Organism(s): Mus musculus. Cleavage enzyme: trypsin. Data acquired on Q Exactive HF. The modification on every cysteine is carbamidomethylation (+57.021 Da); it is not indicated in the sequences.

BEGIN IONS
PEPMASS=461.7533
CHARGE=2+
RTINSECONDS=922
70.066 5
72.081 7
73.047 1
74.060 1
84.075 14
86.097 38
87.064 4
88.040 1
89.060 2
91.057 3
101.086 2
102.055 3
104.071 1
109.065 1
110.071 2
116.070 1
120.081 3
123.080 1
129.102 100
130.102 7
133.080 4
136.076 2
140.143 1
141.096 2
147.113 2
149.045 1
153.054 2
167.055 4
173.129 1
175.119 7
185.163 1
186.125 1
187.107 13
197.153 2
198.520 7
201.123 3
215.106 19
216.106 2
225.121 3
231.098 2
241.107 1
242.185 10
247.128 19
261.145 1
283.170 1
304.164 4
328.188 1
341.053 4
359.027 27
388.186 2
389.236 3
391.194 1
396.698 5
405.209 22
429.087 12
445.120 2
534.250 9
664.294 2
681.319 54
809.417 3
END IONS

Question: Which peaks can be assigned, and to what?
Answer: 175.119 = y1, 304.164 = y2, 405.209 = y3, 534.250 = y4, 681.319 = y5, 809.417 = y6, 242.185 = b2, 388.186 = y3-NH3, 664.294 = y5-NH3, 396.698 = y6-NH3 2+, 74.060 = T immonium, 86.097 = L/I immonium, 102.055 = E immonium, 120.081 = F immonium

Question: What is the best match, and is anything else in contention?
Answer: LKFETER (confidence 98%)

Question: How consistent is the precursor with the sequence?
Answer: The mass error is +0.1 ppm, as the calculated m/z is 461.7533.

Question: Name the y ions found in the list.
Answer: y1, y2, y3, y4, y5 and y6.

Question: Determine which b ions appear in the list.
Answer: b2.